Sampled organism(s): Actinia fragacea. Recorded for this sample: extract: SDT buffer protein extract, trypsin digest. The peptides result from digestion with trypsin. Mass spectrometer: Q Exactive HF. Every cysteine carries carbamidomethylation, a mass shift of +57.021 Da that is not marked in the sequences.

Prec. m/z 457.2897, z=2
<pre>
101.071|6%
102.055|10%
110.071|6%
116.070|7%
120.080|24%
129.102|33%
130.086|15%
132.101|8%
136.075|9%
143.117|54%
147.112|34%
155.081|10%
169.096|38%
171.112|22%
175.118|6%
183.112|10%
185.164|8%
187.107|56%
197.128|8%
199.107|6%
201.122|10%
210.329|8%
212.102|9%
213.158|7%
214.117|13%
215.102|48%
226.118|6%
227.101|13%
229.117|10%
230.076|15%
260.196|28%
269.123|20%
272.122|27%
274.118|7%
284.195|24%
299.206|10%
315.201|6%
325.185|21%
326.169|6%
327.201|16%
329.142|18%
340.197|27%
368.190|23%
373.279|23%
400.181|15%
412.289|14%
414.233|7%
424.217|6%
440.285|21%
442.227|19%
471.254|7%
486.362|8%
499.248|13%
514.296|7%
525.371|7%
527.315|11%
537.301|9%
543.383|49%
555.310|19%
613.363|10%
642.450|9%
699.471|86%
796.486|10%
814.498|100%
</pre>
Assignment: VDGVGLLIK [99%]
Mods: none
Elemental formula: C42H76N10O12
Error: +0.5 ppm
Matched intensity: 56%
Bonds covered: 8 of 8
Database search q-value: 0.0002
Source protein: creatine kinase (LOC116305716, A0A6P8IWT5)
Protein positions: 352-360
Observed mass: 912.565 Da
Termini: one end was not made by the enzyme
Annotated peaks: 129.102 y1-H2O, 130.086 y1-NH3, 143.117 int. GL-CO, 147.112 y1, 171.112 int. GL, 187.107 a2, 214.117 int. GVG, 215.102 b2, 260.196 y2, 272.122 b3, 284.195 int. GLL, 327.201 int. GVGL, 329.142 int. DGVG, 373.279 y3, 486.362 y4, 543.383 y5, 642.450 y6, 699.471 y7, 796.486 y8-H2O, 814.498 y8